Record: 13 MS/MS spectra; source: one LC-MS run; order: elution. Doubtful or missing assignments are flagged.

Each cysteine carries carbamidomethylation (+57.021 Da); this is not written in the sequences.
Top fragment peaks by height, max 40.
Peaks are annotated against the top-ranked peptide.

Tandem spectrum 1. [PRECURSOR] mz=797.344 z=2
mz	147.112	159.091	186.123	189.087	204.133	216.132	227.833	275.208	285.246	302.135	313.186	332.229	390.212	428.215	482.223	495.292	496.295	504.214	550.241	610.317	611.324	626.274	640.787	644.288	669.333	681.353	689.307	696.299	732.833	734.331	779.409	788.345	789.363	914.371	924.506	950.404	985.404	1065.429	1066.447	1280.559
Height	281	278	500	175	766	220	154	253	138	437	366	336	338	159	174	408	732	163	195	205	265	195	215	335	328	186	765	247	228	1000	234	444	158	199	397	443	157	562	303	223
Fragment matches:
  147.112 y1
  204.133 y2
  390.212 y3
  550.241 y4
  734.331 y6
  950.404 y8
  1065.429 y9
  1280.559 y11
  640.787 y11++
  689.307 y12++
  732.833 y13++
  644.288 b6
  186.123 y2-H2O
  626.274 b6-H2O
  189.087 a2
  788.345 precursor-H2O++
  216.132 int(SK)
  313.186 int(PSK)
  428.215 int(PSKD)
  159.091 imm W
Interpretation: ESPSKDSEPSCWGK, firm

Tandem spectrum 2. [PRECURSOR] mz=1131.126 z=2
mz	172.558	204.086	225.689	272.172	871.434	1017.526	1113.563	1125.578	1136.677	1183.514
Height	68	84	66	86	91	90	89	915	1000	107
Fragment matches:
  1136.677 y10
Interpretation: LYGLILMSSFIFLSDTLSLK, tentative

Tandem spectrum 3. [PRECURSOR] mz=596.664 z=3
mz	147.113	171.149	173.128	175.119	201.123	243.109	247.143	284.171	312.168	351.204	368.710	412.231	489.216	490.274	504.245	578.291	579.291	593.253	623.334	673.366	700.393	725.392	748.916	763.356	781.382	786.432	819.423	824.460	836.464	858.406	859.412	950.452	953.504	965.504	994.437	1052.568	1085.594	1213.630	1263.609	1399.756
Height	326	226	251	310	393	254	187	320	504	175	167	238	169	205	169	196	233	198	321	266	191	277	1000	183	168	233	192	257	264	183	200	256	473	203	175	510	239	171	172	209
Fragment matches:
  147.113 y1
  284.171 y2
  412.231 y3
  725.392 y6
  824.460 y7
  953.504 y8
  1052.568 y9
  1399.756 y12
  700.393 y12++
  748.916 y13++
  623.334 b5
  312.168 b5++
  368.710 b6++
  673.366 int(PPHLVE)
Interpretation: KYPPHLVEVEAIQHK, firm

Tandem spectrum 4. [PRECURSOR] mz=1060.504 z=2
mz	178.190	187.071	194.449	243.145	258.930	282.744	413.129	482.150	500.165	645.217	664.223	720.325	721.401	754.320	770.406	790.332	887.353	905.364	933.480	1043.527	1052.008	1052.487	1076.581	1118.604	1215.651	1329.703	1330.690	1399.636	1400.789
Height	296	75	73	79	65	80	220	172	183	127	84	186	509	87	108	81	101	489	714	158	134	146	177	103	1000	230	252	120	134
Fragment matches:
  721.401 y6
  933.480 y8
  1118.604 y10
  1215.651 y11
  1329.703 y12
  413.129 b4
  500.165 b5
  905.364 b8
  1399.636 b13
  482.150 b5-H2O
  645.217 b6-H2O
  887.353 b8-H2O
  1052.008 precursor-NH3++
  187.071 int(GE)
  243.145 int(KN)
Interpretation: (pyro)-QDGESYKNPGKPDGVNYIR, good

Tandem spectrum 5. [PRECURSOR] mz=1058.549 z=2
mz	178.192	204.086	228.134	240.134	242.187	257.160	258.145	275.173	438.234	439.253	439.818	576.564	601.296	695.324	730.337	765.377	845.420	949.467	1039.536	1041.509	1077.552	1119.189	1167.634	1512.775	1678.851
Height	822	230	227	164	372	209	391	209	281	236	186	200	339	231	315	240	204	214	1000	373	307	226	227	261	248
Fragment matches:
  275.173 y2
  438.234 y3
  601.296 y4
  730.337 y5
  1039.536 y8
  1167.634 y9
  242.187 b2
  949.467 b8
  1077.552 b9
  1678.851 b14
  257.160 y2-H2O
  258.145 y2-NH3
  439.253 int(PVLE)
  765.377 int(PVLEYY)
Interpretation: LKAYEDQTKPVLEYYQK, good

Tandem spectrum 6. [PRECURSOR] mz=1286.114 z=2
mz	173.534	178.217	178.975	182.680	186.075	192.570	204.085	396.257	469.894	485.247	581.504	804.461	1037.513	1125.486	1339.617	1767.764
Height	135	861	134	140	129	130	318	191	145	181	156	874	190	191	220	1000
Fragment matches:
  804.461 y7
  485.247 b5
  1037.513 b11
  1339.617 b15
  1767.764 b19
Interpretation: AGEARPGPTAESASGPSEDPSVNFLK, tentative

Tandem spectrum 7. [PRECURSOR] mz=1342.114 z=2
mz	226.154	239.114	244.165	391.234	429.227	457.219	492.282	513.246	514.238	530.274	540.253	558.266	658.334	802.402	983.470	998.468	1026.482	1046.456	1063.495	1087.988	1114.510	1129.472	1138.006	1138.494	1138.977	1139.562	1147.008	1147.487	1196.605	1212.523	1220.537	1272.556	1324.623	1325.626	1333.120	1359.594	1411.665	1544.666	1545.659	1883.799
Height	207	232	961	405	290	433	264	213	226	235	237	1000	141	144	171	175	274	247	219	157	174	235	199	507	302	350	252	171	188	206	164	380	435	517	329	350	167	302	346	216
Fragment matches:
  244.165 y2
  391.234 y3
  492.282 y4
  1046.456 y9
  1272.556 y11
  1359.594 y12
  1544.666 y14
  1063.495 y19++
  457.219 b4
  558.266 b5
  802.402 b7
  1026.482 b9
  1139.562 b10
  1196.605 b11
  1324.623 b12
  1411.665 b13
  1147.008 b21++
  1220.537 b22++
  226.154 y2-H2O
  540.253 b5-H2O
  1138.006 b21-H2O++
  1138.494 b21-NH3++
  429.227 a4
  530.274 a5
  1333.120 precursor-H2O++
  239.114 int(HT)
  1325.626 b12 13C
  1545.659 y14 13C
Interpretation: ATFHTPFSHLGQSPEGCSSYTFPK, firm

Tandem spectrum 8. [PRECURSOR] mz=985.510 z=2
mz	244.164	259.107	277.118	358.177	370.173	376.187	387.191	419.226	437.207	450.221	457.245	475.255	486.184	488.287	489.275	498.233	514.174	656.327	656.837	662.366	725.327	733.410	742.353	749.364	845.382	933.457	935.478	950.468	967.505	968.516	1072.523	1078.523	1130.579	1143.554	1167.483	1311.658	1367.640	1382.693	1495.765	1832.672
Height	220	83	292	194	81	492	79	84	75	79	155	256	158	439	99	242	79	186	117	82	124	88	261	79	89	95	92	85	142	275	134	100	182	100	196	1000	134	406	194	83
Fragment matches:
  450.221 y4
  662.366 y6
  733.410 y7
  935.478 y9
  1072.523 y10
  1143.554 y11
  1311.658 y13
  656.327 y13++
  1382.693 y14
  1495.765 y15
  277.118 b2
  376.187 b3
  475.255 b4
  259.107 b2-H2O
  358.177 b3-H2O
  457.245 b4-H2O
Interpretation: EFVVIAPAAHSDAVLSESK, firm

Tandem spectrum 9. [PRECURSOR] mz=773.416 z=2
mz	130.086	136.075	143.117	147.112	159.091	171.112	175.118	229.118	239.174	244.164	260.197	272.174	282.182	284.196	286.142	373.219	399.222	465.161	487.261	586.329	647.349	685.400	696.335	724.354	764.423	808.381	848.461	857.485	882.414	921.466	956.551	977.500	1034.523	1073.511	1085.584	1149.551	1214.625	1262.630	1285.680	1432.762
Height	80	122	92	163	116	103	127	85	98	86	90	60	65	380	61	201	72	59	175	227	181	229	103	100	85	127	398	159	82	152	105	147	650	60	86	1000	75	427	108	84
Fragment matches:
  175.118 y1
  373.219 y3
  487.261 y4
  586.329 y5
  685.400 y6
  848.461 y7
  977.500 y8
  1034.523 y9
  1149.551 y10
  1262.630 y11
  171.112 b2
  284.196 b3
  143.117 a2
  229.118 int(ID)
  399.222 int(GIID)
  465.161 int(DGEY)
  136.075 imm Y
Interpretation: IGIIDGEYVVNPTR, firm
Probable second peptide in the scan: RVEYVPLVEEALK/2 at m/z 772.94, with y1 147.112, y2 260.197, b5 647.349, b7 857.485, b8 956.551, b11 1285.680

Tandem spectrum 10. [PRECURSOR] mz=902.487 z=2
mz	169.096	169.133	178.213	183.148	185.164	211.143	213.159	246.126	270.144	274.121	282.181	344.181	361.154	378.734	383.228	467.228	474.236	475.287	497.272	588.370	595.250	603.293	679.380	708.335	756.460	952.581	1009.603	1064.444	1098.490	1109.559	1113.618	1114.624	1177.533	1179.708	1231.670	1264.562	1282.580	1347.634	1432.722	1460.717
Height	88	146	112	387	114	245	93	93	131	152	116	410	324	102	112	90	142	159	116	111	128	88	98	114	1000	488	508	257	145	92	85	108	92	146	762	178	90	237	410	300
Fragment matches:
  595.250 y5
  708.335 y6
  1231.670 y11
  361.154 b3
  474.236 b4
Interpretation: SLCLVPVTLLLSNCSK, good
Probable second peptide in the scan: IVGYFVSGCDPSIMGIGPVPAISGALK/3 at m/z 902.47, with b2 213.159, y5 475.287, y6 588.370, b6 679.380, y8 756.460, y10 952.581, y11 1009.603, b10 1098.490, y13 1179.708, b12 1282.580

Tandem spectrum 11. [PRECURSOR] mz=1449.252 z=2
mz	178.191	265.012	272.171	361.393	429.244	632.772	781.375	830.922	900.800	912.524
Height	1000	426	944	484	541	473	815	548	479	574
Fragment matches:
  272.171 y2
  912.524 y8
  781.375 b7
Interpretation: IEVSQSHPAMTAFCSLLLQAQSLLPR, tentative

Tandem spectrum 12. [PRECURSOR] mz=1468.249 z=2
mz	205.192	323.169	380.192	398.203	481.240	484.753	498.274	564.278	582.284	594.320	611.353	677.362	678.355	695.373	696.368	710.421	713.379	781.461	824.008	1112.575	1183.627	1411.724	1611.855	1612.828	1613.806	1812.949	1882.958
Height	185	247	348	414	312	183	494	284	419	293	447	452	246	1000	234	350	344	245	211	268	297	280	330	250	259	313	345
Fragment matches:
  498.274 y4
  611.353 y5
  710.421 y6
  781.461 y7
  1183.627 y11
  1411.724 y13
  1611.855 y15
  1882.958 y18
  398.203 b5
  713.379 b8
  594.320 y5-NH3
  380.192 b5-H2O
  481.240 b6-H2O
  582.284 b7-H2O
  695.373 b8-H2O
Interpretation: TGPAATTLPDGAAAESLVESSEVAVIGFFK, good

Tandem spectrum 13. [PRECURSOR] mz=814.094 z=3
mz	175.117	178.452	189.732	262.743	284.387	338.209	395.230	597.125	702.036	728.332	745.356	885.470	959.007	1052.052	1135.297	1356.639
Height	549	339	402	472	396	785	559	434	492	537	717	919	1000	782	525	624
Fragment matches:
  175.117 y1
  745.356 y6
  885.470 y15++
  959.007 y16++
  1052.052 y18++
  338.209 b3
  395.230 b4
  728.332 y6-NH3
Interpretation: (pyro)-QLLGEFEKELEGILLPSDRDR, good

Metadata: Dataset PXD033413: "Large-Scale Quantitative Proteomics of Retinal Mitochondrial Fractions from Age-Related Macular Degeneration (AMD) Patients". Sample organism: Homo sapiens. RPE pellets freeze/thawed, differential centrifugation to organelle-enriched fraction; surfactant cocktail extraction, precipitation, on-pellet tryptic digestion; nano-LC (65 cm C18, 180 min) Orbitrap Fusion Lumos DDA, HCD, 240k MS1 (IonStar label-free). Recorded for this sample: material: retinal pigment epithelium, organelle-enriched fraction; clinical group: early AMD (Minnesota Grading System stage 2). The digestion used trypsin. The mass spectrometer used for acquisition was Orbitrap Fusion Lumos.